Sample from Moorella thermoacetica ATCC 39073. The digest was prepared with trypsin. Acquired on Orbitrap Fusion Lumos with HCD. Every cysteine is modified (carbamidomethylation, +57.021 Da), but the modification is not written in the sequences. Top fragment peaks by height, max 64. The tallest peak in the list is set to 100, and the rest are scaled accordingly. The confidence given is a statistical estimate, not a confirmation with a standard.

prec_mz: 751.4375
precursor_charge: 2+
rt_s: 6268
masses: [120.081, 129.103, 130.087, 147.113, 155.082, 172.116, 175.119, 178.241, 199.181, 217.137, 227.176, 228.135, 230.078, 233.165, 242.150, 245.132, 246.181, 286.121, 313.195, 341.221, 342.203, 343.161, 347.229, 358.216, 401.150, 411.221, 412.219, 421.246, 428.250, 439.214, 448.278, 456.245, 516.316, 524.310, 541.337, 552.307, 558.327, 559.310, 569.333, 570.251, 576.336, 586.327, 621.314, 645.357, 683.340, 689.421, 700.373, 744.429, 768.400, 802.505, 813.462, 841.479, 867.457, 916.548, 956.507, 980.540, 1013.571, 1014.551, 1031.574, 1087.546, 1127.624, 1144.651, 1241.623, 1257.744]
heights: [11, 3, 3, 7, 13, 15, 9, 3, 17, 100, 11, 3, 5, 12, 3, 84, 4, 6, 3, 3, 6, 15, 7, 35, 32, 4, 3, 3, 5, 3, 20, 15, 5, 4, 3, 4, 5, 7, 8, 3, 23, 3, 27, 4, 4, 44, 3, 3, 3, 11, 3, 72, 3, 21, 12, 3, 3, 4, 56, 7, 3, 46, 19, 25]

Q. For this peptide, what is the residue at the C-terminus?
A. K (lysine).

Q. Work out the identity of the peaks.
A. y1 +K = 147.113, y2 +V = 246.181, y3 +T = 347.229, y4 +T = 448.278, y5 +Q = 576.336, y6 +I = 689.421, y7 +I = 802.505, y8 +N = 916.548, y9 +D = 1031.574, y10 +L = 1144.651, y11 +L = 1257.744, b2 +ML = 245.132, b3 +L = 358.216, b5 +LD = 586.327, b6 +N = 700.373, b7 +I = 813.462, y1-H2O = 129.103, y1-NH3 = 130.087, y5-H2O = 558.327, y5-NH3 = 559.310, y9-H2O = 1013.571, y9-NH3 = 1014.551, y10-NH3 = 1127.624, b6-NH3 = 683.340, a2 = 217.137, LL-CO internal = 199.181, LL internal = 227.176, NI internal = 228.135, DN internal = 230.078, IQ internal = 242.150, NII internal = 341.221, LLD internal = 342.203, LDN internal = 343.161, LLDN internal = 456.245

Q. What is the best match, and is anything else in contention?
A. MLLLDNIIQTTVK, 99%
Likely also present: FLPGMDPVELLDR, charge 2, m/z 751.39; its peaks: y1 = 175.119, y4 = 516.316, y5 = 645.357, y6 = 744.429, y7 = 841.479, y8 = 956.507, y9 = 1087.546, y11 = 1241.623